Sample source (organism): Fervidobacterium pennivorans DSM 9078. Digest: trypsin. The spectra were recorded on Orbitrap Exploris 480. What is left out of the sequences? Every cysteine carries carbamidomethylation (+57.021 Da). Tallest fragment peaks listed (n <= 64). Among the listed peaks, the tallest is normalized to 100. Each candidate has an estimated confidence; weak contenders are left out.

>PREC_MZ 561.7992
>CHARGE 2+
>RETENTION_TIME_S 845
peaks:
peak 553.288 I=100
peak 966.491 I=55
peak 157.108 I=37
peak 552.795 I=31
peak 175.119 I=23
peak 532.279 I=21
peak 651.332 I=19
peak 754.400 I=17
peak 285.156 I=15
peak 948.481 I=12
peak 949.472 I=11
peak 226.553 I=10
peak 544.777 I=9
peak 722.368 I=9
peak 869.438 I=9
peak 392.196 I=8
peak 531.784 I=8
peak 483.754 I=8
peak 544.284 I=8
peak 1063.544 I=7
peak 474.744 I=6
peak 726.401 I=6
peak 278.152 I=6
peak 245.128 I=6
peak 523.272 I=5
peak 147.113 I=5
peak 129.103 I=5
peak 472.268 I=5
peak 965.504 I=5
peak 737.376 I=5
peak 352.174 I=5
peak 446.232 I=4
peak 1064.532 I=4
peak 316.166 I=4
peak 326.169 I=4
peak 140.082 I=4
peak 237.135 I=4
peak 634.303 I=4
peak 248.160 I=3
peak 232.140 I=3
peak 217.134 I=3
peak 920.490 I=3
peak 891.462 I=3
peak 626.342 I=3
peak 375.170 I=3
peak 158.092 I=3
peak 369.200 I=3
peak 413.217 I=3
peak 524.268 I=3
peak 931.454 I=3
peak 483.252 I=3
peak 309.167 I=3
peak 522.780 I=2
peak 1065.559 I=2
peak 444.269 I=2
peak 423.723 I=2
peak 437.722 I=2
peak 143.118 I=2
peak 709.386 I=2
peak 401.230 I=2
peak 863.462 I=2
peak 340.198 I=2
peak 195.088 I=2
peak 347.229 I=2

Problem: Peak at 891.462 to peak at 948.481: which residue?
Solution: The spacing of 57.019 matches glycine (G), whose residue mass is 57.021.

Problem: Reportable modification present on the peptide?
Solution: Nope.

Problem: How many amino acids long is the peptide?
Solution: The peptide has 10 residues.

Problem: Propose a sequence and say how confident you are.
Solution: RPFAPGQHGR
Reliability: 0.99

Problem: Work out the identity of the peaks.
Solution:
175.119  y1
232.140  y2
369.200  y3
651.332  y6
326.169  y6^2
722.368  y7
869.438  y8
966.491  y9
483.754  y9^2
401.230  b3
472.268  b4
626.342  b6
754.400  b7
891.462  b8
446.232  b8^2
948.481  b9
474.744  b9^2
157.108  y1-H2O
158.092  y1-NH3
352.174  y3-NH3
634.303  y6-NH3
949.472  y9-NH3
237.135  b2-NH3
737.376  b7-NH3
437.722  b8-NH3^2
931.454  b9-NH3
444.269  a4
726.401  a7
863.462  a8
920.490  a9
552.795  prec-H2O^2
553.288  prec-NH3^2
195.088  HG internal
217.134  PF-CO internal
245.128  PF internal
316.166  PFA internal
413.217  PFAP internal

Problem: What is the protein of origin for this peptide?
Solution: Small ribosomal subunit protein uS4 (rpsD, H9UD70), residues 36 to 45.

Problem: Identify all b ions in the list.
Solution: b3, b4, b6, b7, b8 and b9.

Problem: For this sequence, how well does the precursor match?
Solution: m/z (calc) = 561.7994; error = -0.4 ppm.

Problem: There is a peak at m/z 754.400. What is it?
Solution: m/z: 754.400 | Ion: b7 | Description: the first 7 residues (RPFAPGQ), charge 1+